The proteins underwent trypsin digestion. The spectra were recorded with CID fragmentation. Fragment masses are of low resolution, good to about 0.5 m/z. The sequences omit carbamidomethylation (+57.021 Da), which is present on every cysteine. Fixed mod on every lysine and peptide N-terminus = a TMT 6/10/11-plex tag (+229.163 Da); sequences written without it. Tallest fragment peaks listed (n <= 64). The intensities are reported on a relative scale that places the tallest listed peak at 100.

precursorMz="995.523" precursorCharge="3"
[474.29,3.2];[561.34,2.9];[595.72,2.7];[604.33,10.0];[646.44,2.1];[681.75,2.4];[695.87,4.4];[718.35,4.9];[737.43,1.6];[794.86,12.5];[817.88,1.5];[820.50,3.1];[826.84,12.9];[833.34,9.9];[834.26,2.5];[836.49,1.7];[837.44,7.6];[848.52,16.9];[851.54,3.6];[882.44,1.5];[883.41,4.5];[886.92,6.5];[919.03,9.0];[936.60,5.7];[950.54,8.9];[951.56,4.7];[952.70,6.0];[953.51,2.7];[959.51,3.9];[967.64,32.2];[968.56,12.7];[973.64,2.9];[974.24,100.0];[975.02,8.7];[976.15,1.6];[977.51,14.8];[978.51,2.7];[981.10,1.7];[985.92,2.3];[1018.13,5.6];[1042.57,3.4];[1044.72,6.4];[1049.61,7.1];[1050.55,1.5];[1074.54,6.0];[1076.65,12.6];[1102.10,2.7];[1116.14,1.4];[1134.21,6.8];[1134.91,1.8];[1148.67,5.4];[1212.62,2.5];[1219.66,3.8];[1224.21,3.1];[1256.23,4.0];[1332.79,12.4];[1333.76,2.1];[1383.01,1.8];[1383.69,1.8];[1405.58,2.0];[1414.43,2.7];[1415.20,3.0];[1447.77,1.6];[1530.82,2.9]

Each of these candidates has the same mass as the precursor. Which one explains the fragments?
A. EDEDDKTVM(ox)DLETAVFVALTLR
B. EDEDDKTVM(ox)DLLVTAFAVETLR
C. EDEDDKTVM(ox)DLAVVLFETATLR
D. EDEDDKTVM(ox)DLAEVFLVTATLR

It is C, EDEDDKTVM(ox)DLAVVLFETATLR.

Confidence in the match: almost certain
Fragment assignments: 826.84 [b10++], 1076.65 [y17++], 794.86 [y19+++], 1332.79 [y12], 833.34 [b5], 919.03 [b12++], 950.54 [y8], 837.44 [y7], 1049.61 [y9], 1134.21 [y18++], 1074.54 [b15++], 1018.13 [b14++], 1148.67 [y10], 718.35 [b4], 951.56 [y8 13C], 883.41 [b11++], 695.87 [b8++], 1256.23 [y20++], 959.51 [b13-H2O++], 1219.66 [y11], 474.29 [b2], 820.50 [y7-NH3], 561.34 [y5], 1212.62 [b17++], 834.26 [b5 13C], 1333.76 [y12 13C], 646.44 [b7++], 1447.77 [y13], 1050.55 [y9 13C]